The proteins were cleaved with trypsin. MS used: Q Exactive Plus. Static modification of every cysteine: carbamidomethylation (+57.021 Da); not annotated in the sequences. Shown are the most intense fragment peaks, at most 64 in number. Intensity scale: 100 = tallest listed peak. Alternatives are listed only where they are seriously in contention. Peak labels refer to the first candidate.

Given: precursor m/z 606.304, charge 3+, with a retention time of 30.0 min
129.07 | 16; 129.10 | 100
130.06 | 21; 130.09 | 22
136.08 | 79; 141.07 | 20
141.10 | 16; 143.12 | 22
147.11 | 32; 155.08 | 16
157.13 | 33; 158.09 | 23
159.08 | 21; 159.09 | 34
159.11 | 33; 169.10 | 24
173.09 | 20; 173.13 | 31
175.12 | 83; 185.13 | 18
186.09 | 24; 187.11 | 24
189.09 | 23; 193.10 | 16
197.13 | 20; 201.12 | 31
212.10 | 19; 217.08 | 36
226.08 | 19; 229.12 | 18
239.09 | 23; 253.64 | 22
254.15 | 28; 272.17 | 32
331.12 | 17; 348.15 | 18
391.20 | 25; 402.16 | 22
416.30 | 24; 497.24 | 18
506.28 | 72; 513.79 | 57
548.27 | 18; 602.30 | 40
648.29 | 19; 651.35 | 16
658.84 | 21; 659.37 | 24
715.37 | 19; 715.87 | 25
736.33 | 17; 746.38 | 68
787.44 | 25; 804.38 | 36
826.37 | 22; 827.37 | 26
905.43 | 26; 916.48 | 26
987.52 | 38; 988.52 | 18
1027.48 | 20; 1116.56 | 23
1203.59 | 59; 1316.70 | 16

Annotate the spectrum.
y1+: 175.12
y3+: 416.30
y6+: 787.44
y7+: 916.48
y8+: 987.52
y9+: 1116.56
y10+: 1203.59
y10++: 602.30
y11++: 658.84
b2+: 187.11
y1-NH3+: 158.09
b2-H2O+: 169.10
a2+: 159.11
int(SEN): 331.12
int(SENA): 402.16

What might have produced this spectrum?
1. VSENALSEAEQNEKIR, 99%

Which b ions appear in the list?
b2.

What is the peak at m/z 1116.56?
The signal at m/z 1116.56 corresponds to y9+, namely the last 9 residues (EAEQNEKIR), charge 1+.

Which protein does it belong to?
Cold-shock domain-containing protein (PTTT1_LOCUS29359, A0A8J9X845), residues 143 to 158.